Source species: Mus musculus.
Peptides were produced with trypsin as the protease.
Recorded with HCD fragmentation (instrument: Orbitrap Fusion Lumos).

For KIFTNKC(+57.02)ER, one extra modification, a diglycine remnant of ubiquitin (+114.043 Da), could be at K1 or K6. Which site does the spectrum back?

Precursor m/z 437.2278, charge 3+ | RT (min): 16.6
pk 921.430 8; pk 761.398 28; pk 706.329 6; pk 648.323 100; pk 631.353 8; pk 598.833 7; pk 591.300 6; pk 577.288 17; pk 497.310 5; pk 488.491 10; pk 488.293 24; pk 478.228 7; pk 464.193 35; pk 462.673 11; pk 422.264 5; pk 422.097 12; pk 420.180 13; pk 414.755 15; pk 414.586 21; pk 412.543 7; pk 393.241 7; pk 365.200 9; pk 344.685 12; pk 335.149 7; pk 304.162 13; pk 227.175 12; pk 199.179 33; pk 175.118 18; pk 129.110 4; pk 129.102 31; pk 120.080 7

Ion(s) y(8)^2 at 591.300 and y(6) at 921.430: match for K6, no match for K1. The modification is placed on K6, which gives KIFTNK(+114.04)C(+57.02)ER.

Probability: 0.98
Explained peaks:
y(1) +R 175.118
y(2) +E 304.162
y(3) +C(+57.02) 464.193
y(4) +K(+114.04) 706.329
y(6) +TN 921.430
y(8)^2 +IF 591.300
imm. F 120.080